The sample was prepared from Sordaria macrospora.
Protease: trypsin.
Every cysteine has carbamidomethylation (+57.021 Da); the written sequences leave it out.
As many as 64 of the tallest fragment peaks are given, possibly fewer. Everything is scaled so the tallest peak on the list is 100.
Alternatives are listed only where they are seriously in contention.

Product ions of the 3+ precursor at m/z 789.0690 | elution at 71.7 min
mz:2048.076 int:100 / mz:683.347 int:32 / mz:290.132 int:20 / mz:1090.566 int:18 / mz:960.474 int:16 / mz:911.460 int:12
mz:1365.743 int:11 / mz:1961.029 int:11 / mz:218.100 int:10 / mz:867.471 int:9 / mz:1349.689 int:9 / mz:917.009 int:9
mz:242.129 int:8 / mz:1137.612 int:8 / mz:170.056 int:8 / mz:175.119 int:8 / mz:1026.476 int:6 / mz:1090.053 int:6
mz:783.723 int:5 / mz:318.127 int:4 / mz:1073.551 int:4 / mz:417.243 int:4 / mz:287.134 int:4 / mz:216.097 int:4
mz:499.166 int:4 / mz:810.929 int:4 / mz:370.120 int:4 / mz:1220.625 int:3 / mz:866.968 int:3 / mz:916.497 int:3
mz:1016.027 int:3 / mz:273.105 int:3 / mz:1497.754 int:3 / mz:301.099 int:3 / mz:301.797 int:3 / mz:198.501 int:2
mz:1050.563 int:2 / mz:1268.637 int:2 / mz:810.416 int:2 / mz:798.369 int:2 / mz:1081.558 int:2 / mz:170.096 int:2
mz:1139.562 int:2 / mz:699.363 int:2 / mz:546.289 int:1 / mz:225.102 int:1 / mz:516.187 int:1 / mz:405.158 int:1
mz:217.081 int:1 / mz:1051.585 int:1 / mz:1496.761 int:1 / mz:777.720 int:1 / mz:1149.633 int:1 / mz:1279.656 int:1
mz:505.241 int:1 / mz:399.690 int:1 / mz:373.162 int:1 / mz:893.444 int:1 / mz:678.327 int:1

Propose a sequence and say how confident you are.
WMSEVLNRPLIDLDHELER 0.99

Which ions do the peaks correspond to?
y17: 2048.076
y5: 683.347
a2: 290.132
y7: 911.460
y16: 1961.029
y11: 1349.689
y1: 175.119
y8: 1026.476
y18++: 1090.053
b2: 318.127
y3: 417.243
y2-NH3: 287.134
y14++: 866.968
y15++: 916.497
y17-NH3++: 1016.027
y13++: 810.416
y6: 798.369
y18-NH3++: 1081.558
y9: 1139.562
y4: 546.289
b4-H2O: 516.187
b3: 405.158
internal-SE: 217.081
y8-NH3++: 505.241
y6++: 399.690
y7-H2O: 893.444

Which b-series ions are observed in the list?
b2 and b3.

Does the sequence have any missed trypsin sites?
No site was missed.

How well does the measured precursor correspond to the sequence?
The error is -1.9 ppm, given a calculated m/z of 789.0705.

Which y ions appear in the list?
y1, y3, y4, y5, y6, y7, y8, y9, y11, y13, y14, y15, y16, y17 and y18.